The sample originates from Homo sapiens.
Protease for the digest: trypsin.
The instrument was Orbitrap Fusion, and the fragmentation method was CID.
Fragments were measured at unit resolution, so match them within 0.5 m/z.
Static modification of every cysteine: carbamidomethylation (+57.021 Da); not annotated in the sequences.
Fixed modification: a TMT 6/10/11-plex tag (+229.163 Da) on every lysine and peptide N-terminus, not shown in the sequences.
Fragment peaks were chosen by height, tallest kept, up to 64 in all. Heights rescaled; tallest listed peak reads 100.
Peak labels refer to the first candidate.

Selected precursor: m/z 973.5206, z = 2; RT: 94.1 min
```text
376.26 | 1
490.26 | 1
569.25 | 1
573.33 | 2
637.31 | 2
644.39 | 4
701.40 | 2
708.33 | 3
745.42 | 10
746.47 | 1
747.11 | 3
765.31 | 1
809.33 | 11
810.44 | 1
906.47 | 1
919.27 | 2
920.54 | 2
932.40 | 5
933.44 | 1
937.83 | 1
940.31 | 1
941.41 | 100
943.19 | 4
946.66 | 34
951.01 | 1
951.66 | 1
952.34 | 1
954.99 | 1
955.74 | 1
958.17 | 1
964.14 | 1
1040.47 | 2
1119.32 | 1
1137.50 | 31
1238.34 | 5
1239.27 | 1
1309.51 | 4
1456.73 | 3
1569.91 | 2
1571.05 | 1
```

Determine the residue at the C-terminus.
Lysine, K.

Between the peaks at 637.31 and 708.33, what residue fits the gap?
The spacing comes out at 71.02. That corresponds to alanine (A), residue mass 71.04.

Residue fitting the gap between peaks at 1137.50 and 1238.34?
A difference of 100.84 is observed; it matches threonine (T), residue mass 101.05.

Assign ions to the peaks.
{"y6": 943.19, "y8": 1137.50, "y9": 1238.34, "y10": 1309.51, "y11": 1456.73, "b3": 637.31, "b4": 708.33, "b5": 809.33, "b6": 906.47, "b5 M+1": 810.44, "y9 M+1": 1239.27}

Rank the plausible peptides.
M[+15.9949]LFATPPSSTYEK
Conf.: 0.99
Other possibilities: none close

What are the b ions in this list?
b3, b4, b5 and b6.

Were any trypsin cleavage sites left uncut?
Missed cleavages: none.

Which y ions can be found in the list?
y6, y8, y9, y10 and y11.